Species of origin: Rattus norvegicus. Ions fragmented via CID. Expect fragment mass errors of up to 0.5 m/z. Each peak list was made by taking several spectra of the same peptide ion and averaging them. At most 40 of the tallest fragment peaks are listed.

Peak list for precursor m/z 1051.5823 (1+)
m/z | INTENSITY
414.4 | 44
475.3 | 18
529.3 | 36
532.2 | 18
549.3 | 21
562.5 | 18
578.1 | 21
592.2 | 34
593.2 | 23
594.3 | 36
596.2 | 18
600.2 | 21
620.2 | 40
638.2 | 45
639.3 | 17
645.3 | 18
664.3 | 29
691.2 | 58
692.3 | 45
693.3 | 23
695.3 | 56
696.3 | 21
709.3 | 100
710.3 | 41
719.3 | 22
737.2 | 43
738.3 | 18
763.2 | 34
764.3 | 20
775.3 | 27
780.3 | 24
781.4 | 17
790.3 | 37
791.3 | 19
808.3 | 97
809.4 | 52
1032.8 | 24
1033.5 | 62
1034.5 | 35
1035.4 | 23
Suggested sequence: YIFVDVAPK (confidence 99%)
Monoisotopic mass: 1050.5750 Da; Explained intensity: 50%; Protein: Mitochondrial import inner membrane translocase subunit Tim21 (Timm21, Q5U2X7); Organism: Rattus norvegicus; Order taken from the database: Y1-I2, F3-V4, P8-K9
Peak identities: 414.4 (y4), 529.3 (y5), 620.2 (b5-H2O), 638.2 (b5), 639.3 (b5 13C), 709.3 (a6), 719.3 (b6-H2O), 737.2 (b6), 738.3 (b6 13C), 775.3 (y7), 780.3 (a7), 790.3 (b7-H2O), 791.3 (b7-H2O 13C), 808.3 (b7), 809.4 (b7 13C), 1033.5 (precursor-H2O)